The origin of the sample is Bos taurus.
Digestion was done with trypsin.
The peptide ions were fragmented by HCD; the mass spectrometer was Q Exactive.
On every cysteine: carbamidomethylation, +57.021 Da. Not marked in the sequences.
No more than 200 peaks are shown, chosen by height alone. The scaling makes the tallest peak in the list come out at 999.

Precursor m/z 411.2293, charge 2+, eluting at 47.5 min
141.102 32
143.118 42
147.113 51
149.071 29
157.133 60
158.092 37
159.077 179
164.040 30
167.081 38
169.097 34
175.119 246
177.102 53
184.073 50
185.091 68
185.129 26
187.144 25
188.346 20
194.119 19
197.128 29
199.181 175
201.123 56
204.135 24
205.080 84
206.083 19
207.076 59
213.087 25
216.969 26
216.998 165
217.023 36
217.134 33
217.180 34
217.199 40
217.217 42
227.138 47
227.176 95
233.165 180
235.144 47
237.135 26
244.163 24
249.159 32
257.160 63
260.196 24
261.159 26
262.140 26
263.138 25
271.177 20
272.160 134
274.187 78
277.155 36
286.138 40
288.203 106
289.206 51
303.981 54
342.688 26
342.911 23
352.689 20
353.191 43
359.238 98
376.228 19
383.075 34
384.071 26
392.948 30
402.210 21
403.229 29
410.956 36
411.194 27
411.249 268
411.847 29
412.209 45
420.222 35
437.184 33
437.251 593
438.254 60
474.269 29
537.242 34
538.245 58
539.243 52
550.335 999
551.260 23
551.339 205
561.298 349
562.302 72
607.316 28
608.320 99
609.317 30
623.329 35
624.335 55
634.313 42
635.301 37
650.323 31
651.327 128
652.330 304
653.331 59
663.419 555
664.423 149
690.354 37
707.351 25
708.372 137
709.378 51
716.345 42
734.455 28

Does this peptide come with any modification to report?
No.

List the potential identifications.
1. LFSDAIR (confidence 99%)

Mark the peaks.
y1 (175.12) | y2 (288.20) | y3 (359.24) | y4 (474.27) | y5 (561.30) | y6 (708.37) | b2 (261.16) | y1-NH3 (158.09) | y2-NH3 (271.18) | y6-H2O (690.35) | a2 (233.17) | y5 M+1 (562.30) | y6 M+1 (709.38)

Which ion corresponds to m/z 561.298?
m/z 561.298 is labelled y5, which refers to the last 5 residues (SDAIR), charge 1+.

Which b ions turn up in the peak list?
b2.

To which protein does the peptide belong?
RAB, member of RAS onco family like 2B (RABL2B, Q3SZT5), residues 170 to 176.

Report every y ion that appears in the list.
y1, y2, y3, y4, y5 and y6.